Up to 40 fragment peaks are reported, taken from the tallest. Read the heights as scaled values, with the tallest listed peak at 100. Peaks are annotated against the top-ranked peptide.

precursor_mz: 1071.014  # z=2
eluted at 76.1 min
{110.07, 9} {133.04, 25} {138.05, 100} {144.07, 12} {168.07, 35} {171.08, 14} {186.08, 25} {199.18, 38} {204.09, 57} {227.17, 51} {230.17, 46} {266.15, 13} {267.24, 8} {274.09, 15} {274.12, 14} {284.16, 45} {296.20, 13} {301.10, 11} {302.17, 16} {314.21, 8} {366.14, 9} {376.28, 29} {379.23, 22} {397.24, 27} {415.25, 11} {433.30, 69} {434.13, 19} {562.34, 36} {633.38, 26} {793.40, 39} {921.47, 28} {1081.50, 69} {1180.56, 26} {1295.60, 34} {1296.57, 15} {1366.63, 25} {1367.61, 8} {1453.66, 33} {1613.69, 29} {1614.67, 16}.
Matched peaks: {"376.28": "y1 +K[TMT6plex]", "433.30": "y2 +G", "562.34": "y3 +E", "633.38": "y4 +A", "793.40": "y5 +C[Carbamidomethyl]", "921.47": "y6 +Q", "1081.50": "y7 +C[Carbamidomethyl]", "1180.56": "y8 +V", "1295.60": "y9 +D", "1366.63": "y10 +A", "1453.66": "y11 +S", "1613.69": "y12 +C[Carbamidomethyl]", "227.17": "b2 +LL", "314.21": "b3 +S", "415.25": "b4 +T", "296.20": "b3-H2O", "397.24": "b4-H2O", "199.18": "a2", "274.12": "int(LC[Carbamidomethyl])", "284.16": "int(LST-H2O)", "302.17": "int(LST)", "434.13": "int(C[Carbamidomethyl]SAD)", "133.04": "imm. C(cam)", "230.17": "cleaved tag"}
Best match: LLSTLC[Carbamidomethyl]SADVC[Carbamidomethyl]QC[Carbamidomethyl]AEGK[TMT6plex], 0.99
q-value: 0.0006
Observed mass: 2140.013 Da
Stretches of unproven order: none

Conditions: The biological source of the sample is Canis lupus familiaris. The digesting enzyme was trypsin. Analysis was carried out on Q Exactive Plus.